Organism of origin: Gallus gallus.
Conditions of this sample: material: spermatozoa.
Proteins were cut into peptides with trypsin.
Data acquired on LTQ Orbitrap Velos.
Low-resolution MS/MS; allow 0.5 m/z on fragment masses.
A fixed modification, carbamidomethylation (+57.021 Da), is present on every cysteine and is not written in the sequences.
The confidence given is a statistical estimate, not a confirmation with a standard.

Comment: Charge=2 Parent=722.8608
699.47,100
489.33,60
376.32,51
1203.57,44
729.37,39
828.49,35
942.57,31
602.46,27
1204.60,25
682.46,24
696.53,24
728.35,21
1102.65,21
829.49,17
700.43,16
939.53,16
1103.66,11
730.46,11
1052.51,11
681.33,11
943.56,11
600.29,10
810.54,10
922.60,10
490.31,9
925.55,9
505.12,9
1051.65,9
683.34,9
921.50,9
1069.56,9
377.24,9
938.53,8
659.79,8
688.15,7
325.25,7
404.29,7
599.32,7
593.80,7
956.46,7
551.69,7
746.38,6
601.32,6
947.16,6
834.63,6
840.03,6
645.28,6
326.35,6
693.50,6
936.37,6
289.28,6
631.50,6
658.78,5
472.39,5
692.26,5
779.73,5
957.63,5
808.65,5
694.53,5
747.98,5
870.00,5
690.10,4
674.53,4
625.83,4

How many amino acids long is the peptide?
It has 12 residues.

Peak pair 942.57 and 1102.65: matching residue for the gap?
Here the gap is 160.08, a match for cysteine (C) with carbamidomethylation with its residue mass of 160.03.

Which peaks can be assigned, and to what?
289.28 y2 +NR | 376.32 y3 +S | 489.33 y4 +L | 602.46 y5 +I | 699.47 y6 +P | 828.49 y7 +E | 942.57 y8 +N | 1102.65 y9 +C | 1203.57 y10 +T | 746.38 b6 | 956.46 b8 +PI | 1069.56 b9 +L | 682.46 y6-NH3 | 810.54 y7-H2O | 925.55 y8-NH3 | 325.25 b3-H2O | 599.32 b5-H2O | 600.29 b5-NH3 | 728.35 b6-H2O | 729.37 b6-NH3 | 938.53 b8-H2O | 939.53 b8-NH3 | 1051.65 b9-H2O | 1052.51 b9-NH3 | 377.24 y3 13C | 490.31 y4 13C | 683.34 y6-NH3 13C | 700.43 y6 13C | 730.46 b6-NH3 13C | 829.49 y7 13C | 943.56 y8 13C | 957.63 b8 13C | 1103.66 y9 13C | 1204.60 y10 13C

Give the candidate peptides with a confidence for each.
QLTCNEPILSNR
ID confidence: 0.99

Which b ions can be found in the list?
b6, b8 and b9.

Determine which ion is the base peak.
m/z: 699.47 | Ion: y6 | Description: the last 6 residues (PILSNR), charge 1+

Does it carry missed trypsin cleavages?
It has none.

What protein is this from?
Phosphatidylethanolamine-binding protein 1 (PEBP1, A0A8V0ZTA5), residues 130 to 141.